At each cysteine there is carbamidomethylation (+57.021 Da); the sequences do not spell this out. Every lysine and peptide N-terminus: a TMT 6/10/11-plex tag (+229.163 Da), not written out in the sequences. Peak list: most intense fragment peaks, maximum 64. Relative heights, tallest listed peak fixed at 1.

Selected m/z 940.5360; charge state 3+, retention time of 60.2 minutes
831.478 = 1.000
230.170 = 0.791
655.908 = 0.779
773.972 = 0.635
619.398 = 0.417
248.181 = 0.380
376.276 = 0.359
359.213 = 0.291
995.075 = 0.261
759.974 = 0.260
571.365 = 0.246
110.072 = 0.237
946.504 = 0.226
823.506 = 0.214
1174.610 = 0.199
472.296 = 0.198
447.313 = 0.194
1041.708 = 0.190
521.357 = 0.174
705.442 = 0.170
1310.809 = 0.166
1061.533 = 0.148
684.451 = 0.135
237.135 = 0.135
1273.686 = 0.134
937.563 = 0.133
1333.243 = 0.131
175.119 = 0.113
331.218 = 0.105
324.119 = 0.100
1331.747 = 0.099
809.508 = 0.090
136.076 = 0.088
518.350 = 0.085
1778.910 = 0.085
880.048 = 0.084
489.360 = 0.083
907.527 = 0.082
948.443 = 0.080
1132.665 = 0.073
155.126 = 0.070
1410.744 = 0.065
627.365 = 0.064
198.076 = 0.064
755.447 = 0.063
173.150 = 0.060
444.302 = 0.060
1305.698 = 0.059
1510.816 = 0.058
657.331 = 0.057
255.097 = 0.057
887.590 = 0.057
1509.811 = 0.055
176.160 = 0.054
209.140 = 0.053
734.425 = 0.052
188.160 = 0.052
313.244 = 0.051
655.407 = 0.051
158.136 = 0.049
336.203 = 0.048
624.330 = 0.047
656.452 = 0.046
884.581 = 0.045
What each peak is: 376.276 is y_1 | 447.313 is y_2 | 518.350 is y_3 | 619.398 is y_4 | 734.425 is y_5 | 831.478 is y_6 | 946.504 is y_7 | 1061.533 is y_8 | 1174.610 is y_9 | 1273.686 is y_10 | 1410.744 is y_11 | 1509.811 is y_12 | 1778.910 is y_15 | 359.213 is b_1 | 472.296 is b_2 | 571.365 is b_3 | 684.451 is b_4 | 1041.708 is b_5 | 521.357 is b_5++ | 1310.809 is b_8 | 655.908 is b_8++ | 705.442 is b_9++ | 773.972 is b_10++ | 823.506 is b_11++ | 880.048 is b_12++ | 937.563 is b_13++ | 995.075 is b_14++ | 331.218 is a_1 | 444.302 is a_2 | 656.452 is a_4 | 209.140 is int. VH-CO | 237.135 is int. VH | 336.203 is int. VHV | 627.365 is int. KPGD | 110.072 is imm H | 230.170 is tag ion | 1510.816 is y_12 iso1
Putative IDs:
1) EIVIKPGDVHVLDDPDTAAK (fairly confident, 90%)
Calculated mass: 2818.6049 Da; Error: -6.6 ppm; Matched intensity: 77%

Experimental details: Sample from Synechococcus elongatus PCC 7942 = FACHB-805. The study installs and optimizes an orthogonal degron system for inducible, controlled protein degradation in the cyanobacterium Synechococcus elongatus PCC 7942. Proteome-wide effects were assessed by TMT-labelled quantitative proteomics comparing uninduced cultures with cultures induced for 2 h and 4 h, three replicates each, all multiplexed in one run. Acetone precipitation, TFE-assisted reduction/alkylation, trypsin/LysC digestion, C18 StageTip cleanup, TMT labelling and pooling; nanoLC C18 125-min gradient on Q Exactive HF-X, top-15 HCD DDA. Peptides were generated by digestion with trypsin.